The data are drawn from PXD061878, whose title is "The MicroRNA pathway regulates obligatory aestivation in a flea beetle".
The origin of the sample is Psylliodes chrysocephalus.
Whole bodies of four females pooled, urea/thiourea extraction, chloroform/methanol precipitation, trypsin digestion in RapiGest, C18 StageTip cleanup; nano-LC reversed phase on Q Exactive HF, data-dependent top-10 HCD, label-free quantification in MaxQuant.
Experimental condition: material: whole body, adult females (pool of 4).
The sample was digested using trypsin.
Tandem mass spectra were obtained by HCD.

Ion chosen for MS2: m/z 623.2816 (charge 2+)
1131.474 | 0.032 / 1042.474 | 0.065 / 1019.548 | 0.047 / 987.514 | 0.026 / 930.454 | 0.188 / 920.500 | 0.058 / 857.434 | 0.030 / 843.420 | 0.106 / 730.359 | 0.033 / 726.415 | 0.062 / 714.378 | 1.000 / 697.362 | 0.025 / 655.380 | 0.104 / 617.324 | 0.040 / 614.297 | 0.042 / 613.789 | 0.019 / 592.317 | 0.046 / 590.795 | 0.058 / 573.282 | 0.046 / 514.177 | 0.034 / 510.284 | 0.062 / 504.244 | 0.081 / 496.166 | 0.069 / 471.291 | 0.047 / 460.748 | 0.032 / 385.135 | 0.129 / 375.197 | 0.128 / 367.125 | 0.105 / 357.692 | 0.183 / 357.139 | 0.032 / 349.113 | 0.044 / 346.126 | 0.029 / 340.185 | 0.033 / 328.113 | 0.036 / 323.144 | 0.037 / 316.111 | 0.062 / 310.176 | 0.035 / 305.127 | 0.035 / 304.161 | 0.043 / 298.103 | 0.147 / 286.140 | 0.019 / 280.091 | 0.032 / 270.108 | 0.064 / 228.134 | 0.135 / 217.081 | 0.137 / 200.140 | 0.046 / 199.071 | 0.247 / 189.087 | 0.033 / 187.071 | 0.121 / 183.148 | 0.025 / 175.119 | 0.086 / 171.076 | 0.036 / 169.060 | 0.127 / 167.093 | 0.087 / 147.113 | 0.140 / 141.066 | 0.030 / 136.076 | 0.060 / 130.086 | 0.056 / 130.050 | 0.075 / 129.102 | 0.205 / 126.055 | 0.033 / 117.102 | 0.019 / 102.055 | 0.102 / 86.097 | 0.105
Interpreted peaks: 175.12 [y1 +R], 304.16 [y2 +E], 375.20 [y3 +A], 504.24 [y4 +E], 617.32 [y5 +L], 714.38 [y6 +P], 357.69 [y6²⁺], 843.42 [y7 +E], 930.45 [y8 +S], 187.07 [b2 +EG], 316.11 [b3 +E], 1042.47 [y9-NH3], 169.06 [b2-H2O], 298.10 [b3-H2O], 385.14 [b4-H2O], 514.18 [b5-H2O], 102.06 [a1], 189.09 [int. ES-CO], 199.07 [int. ES-H2O], 217.08 [int. ES], 328.11 [int. ESE-H2O], 340.19 [int. EPL], 346.13 [int. ESE], 86.10 [L/I immonium]
Matches:
#1 EGESEPLEAER [confident, 99%]
Modified residues: none
Share of listed intensity explained: 60%
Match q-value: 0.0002
Measured neutral mass: 1244.549 Da
Stretches of unproven order: E1-G2
Further peaks fit a co-eluting peptide: VQVGHAPSPNLK [z=2] - 147.11 [y1], 228.13 [b2], 471.29 [y4], 592.32 [b6], 655.38 [y6], 726.42 [y7], 920.50 [y9]